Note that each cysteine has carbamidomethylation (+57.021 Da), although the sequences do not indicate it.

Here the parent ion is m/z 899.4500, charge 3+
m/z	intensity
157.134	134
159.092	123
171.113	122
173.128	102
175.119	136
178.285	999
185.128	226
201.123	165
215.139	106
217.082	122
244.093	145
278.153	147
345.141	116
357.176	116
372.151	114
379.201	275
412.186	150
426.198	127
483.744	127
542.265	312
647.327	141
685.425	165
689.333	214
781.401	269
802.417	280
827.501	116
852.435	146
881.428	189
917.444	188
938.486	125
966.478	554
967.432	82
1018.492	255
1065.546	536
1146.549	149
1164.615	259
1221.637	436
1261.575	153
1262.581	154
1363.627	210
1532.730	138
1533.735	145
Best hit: IAAYGPHAANVVGLTDQTDLFYTMK (confidence 99%)
Modified residues: none; Formula: C122H186N30O37S; Precursor error: -1.3 ppm; Share of listed intensity explained: 68%; Bonds covered: 16 of 24; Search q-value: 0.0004
Assignments: 966.48 [b10], 1065.55 [b11], 1221.64 [b13], 542.27 [y4], 802.42 [y6], 379.20 [y3], 781.40 [b8], 1164.62 [b12], 1018.49 [y8], 185.13 [b2], 689.33 [y5], 917.44 [y7], 1262.58 [y10+i], 1261.58 [y10], 412.19 [int FYT], 1146.55 [y9], 278.15 [y2], 852.44 [b9], 1533.74 [y13+i], 244.09 [int DQ], 1532.73 [y13], 157.13 [a2], 483.74 [b10(2+)], 938.49 [a10], 171.11 [int GL], 217.08 [int TD], 345.14 [int TDQ], 215.14 [int LT]

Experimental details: Taxon: Escherichia coli. Proteolysis was carried out with trypsin. Acquired on Orbitrap Fusion Lumos.